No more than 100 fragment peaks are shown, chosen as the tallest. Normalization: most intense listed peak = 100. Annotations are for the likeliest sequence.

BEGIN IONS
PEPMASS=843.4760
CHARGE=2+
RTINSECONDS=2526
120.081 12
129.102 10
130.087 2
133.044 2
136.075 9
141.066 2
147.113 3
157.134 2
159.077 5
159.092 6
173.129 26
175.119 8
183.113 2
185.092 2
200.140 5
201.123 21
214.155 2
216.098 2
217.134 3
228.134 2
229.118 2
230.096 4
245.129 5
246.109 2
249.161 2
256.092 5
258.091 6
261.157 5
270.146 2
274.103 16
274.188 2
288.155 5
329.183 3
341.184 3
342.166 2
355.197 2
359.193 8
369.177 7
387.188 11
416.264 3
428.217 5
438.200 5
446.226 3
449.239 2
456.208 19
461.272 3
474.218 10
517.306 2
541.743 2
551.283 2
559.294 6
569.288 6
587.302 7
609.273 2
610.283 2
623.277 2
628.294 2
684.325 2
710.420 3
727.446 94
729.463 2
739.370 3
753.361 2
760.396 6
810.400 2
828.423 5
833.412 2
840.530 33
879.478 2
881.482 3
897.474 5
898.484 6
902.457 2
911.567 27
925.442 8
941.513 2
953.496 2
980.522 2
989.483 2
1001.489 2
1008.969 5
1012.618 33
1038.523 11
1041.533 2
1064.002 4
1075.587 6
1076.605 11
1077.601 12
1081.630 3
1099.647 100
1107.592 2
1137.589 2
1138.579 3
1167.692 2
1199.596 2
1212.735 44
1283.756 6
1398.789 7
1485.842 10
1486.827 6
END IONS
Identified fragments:
* 173.129 = a2
* 175.119 = y1
* 183.113 = b2-H2O
* 201.123 = b2
* 256.092 = int SN[Deamidated]A-H2O
* 270.146 = b3-H2O
* 274.103 = int SN[Deamidated]A
* 288.155 = b3
* 387.188 = int LSN[Deamidated]A
* 416.264 = y3
* 446.226 = a5
* 456.208 = b5-H2O
* 474.218 = b5
* 517.306 = y4
* 569.288 = b6-H2O
* 587.302 = b6
* 710.420 = y6-NH3
* 727.446 = y6
* 828.423 = b9-H2O
* 840.530 = y7
* 911.567 = y8
* 1012.618 = y9
* 1081.630 = y10-H2O
* 1099.647 = y10
* 1212.735 = y11
* 1283.756 = y12
* 1398.789 = y13
* 1485.842 = y14
Best candidate: SLSN[Deamidated]AISTALPLTQLR (0.99)
Modifications: deamidation on N4
Chemical formula: C73H128N20O25
Monoisotopic mass: 1684.9360 Da
Precursor error: +0.9 ppm
Share of listed intensity explained: 65%
Neutral mass: 1684.937 Da

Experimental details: Origin (species): Homo sapiens. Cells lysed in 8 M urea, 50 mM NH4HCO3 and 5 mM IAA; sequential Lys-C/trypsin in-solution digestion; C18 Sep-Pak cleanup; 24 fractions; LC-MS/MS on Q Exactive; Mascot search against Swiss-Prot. Sample details: run type: fraction series; strain: Hep3B; material: cells; health: hepatocellular carcinoma; method: Q Exactive, data-dependent LC-MS/MS; fraction: fraction 14. Fragment ions were generated by HCD.